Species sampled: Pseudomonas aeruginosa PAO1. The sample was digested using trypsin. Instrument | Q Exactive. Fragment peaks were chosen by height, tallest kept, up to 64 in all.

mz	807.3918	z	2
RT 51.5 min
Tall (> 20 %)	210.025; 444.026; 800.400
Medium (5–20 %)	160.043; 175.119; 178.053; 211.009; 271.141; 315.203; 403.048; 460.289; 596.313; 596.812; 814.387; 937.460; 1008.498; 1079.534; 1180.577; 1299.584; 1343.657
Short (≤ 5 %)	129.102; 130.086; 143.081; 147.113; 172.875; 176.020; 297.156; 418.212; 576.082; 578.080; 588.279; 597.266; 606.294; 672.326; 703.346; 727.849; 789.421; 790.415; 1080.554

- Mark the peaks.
  147.113	y1+
315.203	y3+
418.212	y4+
703.346	y7+
800.400	y8+
937.460	y9+
1008.498	y10+
1079.534	y11+
1180.577	y12+
1343.657	y13+
672.326	y13++
143.081	b2+
271.141	b3+
606.294	b6+
814.387	b8+
1299.584	b13+
129.102	y1-H2O+
130.086	y1-NH3+
727.849	y14-NH3++
588.279	b6-H2O+

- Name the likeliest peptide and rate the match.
  AAQYTAAHPGEVCPAK (confidence 0.99)

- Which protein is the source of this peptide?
  Alkyl hydroperoxide reductase C (ahpC, Q02UU0), residues 154 to 169.

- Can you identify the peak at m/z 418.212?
  The annotation at m/z 418.212 is y4+, which stands for the last 4 residues (CPAK), charge 1+.

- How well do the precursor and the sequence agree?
  Against the calculated m/z of 807.3907, the error is +1.4 ppm.

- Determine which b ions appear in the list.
  b2, b3, b6, b8 and b13.